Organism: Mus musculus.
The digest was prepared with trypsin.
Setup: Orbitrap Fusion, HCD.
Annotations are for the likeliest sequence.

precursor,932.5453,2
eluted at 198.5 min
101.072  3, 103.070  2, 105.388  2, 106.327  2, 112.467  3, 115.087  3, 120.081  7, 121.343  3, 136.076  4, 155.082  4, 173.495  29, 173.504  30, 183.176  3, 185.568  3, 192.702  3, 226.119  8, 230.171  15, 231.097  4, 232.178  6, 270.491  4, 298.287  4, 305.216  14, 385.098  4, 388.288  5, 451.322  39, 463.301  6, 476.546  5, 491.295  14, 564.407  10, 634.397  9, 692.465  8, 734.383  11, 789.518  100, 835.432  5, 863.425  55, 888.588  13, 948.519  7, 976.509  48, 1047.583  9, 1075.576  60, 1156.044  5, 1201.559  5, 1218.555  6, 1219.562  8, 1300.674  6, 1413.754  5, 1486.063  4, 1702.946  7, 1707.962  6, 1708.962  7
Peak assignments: [(451.322, "y1"), (564.407, "y2"), (692.465, "y3"), (789.518, "y4"), (888.588, "y5"), (491.295, "b1"), (734.383, "b3"), (863.425, "b4"), (976.509, "b5"), (1075.576, "b6"), (463.301, "a1"), (835.432, "a4"), (948.519, "a5"), (1047.583, "a6"), (226.119, "internal-PQ"), (101.072, "imm(Q)"), (305.216, "whole tag")]
First choice: (tmtpro)-WNEEIVPQIK(tmtpro) (prob. 0.99)
Mods: a TMTpro tag on the N-terminus and a TMTpro tag on K10; Elemental formula: C74[13C]14H140N16[15N]4O23; Precursor mass error: +0.5 ppm; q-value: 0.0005; Taxon: Mus musculus; Precursor neutral mass: 1863.076 Da